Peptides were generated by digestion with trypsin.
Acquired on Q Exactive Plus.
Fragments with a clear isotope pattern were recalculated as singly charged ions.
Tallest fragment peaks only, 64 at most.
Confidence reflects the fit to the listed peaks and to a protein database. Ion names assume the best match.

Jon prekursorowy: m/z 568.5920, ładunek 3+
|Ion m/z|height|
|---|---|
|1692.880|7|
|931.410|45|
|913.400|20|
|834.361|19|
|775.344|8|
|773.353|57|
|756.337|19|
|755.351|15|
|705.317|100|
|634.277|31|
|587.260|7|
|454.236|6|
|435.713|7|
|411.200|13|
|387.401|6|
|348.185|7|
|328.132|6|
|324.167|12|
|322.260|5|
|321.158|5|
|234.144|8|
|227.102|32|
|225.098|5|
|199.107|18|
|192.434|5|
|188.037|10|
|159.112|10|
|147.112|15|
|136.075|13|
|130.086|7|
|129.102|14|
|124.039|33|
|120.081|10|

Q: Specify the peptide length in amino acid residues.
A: A total of 16 residues.

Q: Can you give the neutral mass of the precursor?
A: Neutral mass: 1702.754 Da; formula: (m/z − 1.00728) × 3.

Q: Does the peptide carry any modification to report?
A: No reportable modification.

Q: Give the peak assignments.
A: 120.081 -> F immonium, 129.102 -> y1-H2O, 130.086 -> y1-NH3, 147.112 -> y1, 159.112 -> a2, 199.107 -> internal-PE-CO, 225.098 -> internal-HS, 227.102 -> internal-PE, 234.144 -> y2, 321.158 -> b6-H2O^2, 324.167 -> b3, 348.185 -> y3, 411.200 -> b4, 435.713 -> b8^2, 634.277 -> y6, 705.317 -> y7, 755.351 -> b7-H2O, 756.337 -> b7-NH3, 773.353 -> b7, 834.361 -> y8, 913.400 -> y9-H2O, 931.410 -> y9

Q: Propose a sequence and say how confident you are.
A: SVHSFTNPEAGNDNSK, high, 99%

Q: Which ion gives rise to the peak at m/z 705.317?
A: The signal at m/z 705.317 corresponds to y7, namely the last 7 residues (AGNDNSK), charge 1+.

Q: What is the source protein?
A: Dienelactone hydrolase (BKM63_22555, A0A1J7CJ31), residues 216 to 231; the same sequence is also encoded elsewhere (other genes: 1).